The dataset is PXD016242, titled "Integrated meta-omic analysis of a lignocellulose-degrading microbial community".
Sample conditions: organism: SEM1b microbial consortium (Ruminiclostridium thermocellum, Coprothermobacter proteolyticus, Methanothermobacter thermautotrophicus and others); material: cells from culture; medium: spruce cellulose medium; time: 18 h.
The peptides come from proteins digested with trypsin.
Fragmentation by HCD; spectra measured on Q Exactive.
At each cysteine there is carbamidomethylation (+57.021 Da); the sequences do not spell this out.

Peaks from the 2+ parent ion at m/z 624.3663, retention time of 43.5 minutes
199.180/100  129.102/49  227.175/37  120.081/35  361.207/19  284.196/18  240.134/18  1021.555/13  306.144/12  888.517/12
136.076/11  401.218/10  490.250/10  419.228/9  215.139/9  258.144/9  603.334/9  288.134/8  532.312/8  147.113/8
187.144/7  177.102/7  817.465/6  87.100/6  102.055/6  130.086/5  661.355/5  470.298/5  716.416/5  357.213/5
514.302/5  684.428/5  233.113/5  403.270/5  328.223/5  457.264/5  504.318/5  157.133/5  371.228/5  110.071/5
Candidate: LLGFTILEKVD
Match confidence: 0.99
Modified residues: none; Formula: C59H98N12O17; Calculated mass: 1246.7173 Da; Precursor error: +0.6 ppm; Backbone bonds with an ion: 8 of 10; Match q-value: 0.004; Taxon: Tepidimicrobium xylanilyticum; Precursor neutral mass: 1246.718 Da; Order taken from the database: V10-D11
Explained peaks: 233.11 is y_2, 361.21 is y_3, 490.25 is y_4, 603.33 is y_5, 716.42 is y_6, 817.47 is y_7, 1021.56 is y_9, 227.18 is b_2, 284.20 is b_3, 532.31 is b_5, 514.30 is b_5-H2O, 199.18 is a_2, 504.32 is a_5, 187.14 is int(TI-CO), 215.14 is int(TI), 240.13 is int(EK-H2O), 258.14 is int(EK), 288.13 is int(GFT-H2O), 306.14 is int(GFT), 328.22 is int(TIL), 357.21 is int(EKV), 371.23 is int(LEK), 419.23 is int(LGFT), 457.26 is int(TILE), 470.30 is int(LEKV), 102.06 is imm. E, 120.08 is imm. F